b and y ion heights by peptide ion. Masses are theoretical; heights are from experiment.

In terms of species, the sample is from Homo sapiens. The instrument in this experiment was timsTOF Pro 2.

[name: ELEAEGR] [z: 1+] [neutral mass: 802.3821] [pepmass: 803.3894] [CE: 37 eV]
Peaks
372.177 (666) (b3)
432.220 (666) (y4)
561.263 (639) (y5)
629.278 (440) (b6)
674.347 (999) (y6)

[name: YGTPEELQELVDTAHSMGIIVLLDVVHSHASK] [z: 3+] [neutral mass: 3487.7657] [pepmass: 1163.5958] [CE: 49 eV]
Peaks
419.193 (466) (b4)
432.738 (633) (y8(2+))
666.332 (450) (y6)
677.278 (500) (b6)
765.400 (183) (y7)
864.469 (333) (y8)
903.501 (500) (y17(2+))
972.030 (583) (y18(2+))
979.496 (649) (y9)
1036.486 (416) (b19(2+))
1058.073 (333) (y20(2+))
1092.580 (466) (y10)
1165.120 (166) (y22(2+))
1205.664 (183) (y11)
1221.662 (350) (y23(2+))
1304.732 (350) (y12)
1350.213 (999) (y25(2+))
1412.228 (599) (b26(2+))
1417.816 (400) (y13)
1471.276 (183) (y27(2+))
1584.324 (932) (y29(2+))

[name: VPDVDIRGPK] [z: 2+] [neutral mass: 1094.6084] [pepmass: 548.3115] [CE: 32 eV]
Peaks
457.288 (441) (y4)
570.372 (617) (y5)
685.399 (970) (y6)
784.468 (764) (y7)
899.495 (999) (y8)
996.547 (676) (y9)

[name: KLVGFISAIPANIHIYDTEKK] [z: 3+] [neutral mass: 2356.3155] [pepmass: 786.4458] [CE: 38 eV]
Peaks
242.186 (295) (b2)
513.821 (443) (b10(2+))
545.345 (511) (b5)
658.429 (624) (b6)
714.878 (999) (y12(2+))
745.461 (601) (b7)
850.454 (148) (y15(2+))
896.472 (431) (y7)
929.582 (772) (b9)
977.543 (114) (b18(2+))
1033.531 (465) (y8)
1042.065 (454) (b19(2+))
1146.615 (465) (y9)
1211.715 (114) (b12)
1324.799 (500) (b13)
1428.748 (443) (y12)

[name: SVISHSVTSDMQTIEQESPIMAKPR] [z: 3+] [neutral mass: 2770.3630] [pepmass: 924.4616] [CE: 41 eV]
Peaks
387.224 (139) (b4)
400.267 (531) (y3)
406.744 (480) (y7(2+))
450.260 (367) (y8(2+))
471.304 (519) (y4)
514.781 (696) (y9(2+))
524.283 (443) (b5)
578.811 (506) (y10(2+))
602.344 (126) (y5)
636.798 (354) (b12(2+))
643.332 (911) (y11(2+))
687.322 (746) (b13(2+))
710.383 (746) (b7)
715.428 (341) (y6)
750.398 (898) (y13(2+))
811.431 (278) (b8)
812.481 (405) (y7)
898.463 (139) (b9)
899.513 (367) (y8)
1013.490 (126) (b10)
1028.556 (999) (y9)
1031.501 (253) (y18(2+))
1081.035 (759) (y19(2+))
1124.551 (316) (y20(2+))
1144.530 (152) (b11)
1156.614 (645) (y10)
1193.080 (139) (y21(2+))
1236.597 (847) (y22(2+))
1272.589 (266) (b12)
1285.657 (480) (y11)
1398.741 (974) (y12)

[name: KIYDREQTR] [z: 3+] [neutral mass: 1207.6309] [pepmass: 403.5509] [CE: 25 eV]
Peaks
345.188 (207) (y5(2+))
402.702 (546) (y6(2+))
403.214 (223) (b6(2+))
484.233 (830) (y7(2+))
520.277 (277) (b4)
533.268 (538) (y4)
540.775 (999) (y8(2+))

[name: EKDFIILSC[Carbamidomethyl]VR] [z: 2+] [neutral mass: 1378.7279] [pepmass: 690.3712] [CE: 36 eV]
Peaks
258.145 (820) (b2)
373.172 (231) (b3)
434.218 (298) (y3)
520.240 (500) (b4)
521.250 (619) (y4)
633.324 (82) (b5)
634.334 (962) (y5)
746.408 (209) (b6)
747.418 (999) (y6)
860.502 (619) (y7)
1007.571 (253) (y8)
1122.598 (291) (y9)

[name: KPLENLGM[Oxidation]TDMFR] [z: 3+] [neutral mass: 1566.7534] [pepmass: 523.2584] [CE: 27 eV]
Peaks
322.187 (126) (y2)
339.239 (658) (b3)
376.719 (182) (b7(2+))
408.673 (210) (y6(2+))
450.236 (224) (b8(2+))
453.228 (327) (y3)
468.282 (140) (b4)
568.255 (752) (y4)
582.325 (527) (b5)
669.302 (999) (y5)
695.409 (275) (b6)
752.430 (299) (b7)
816.338 (51) (y6)
873.359 (126) (y7)
899.466 (131) (b8)
1100.486 (182) (y9)

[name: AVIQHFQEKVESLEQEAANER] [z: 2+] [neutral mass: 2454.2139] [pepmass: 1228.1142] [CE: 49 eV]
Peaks
560.279 (581) (y5)
696.383 (256) (b6)
953.484 (999) (b8)
1081.579 (232) (b9)
1374.650 (325) (y12)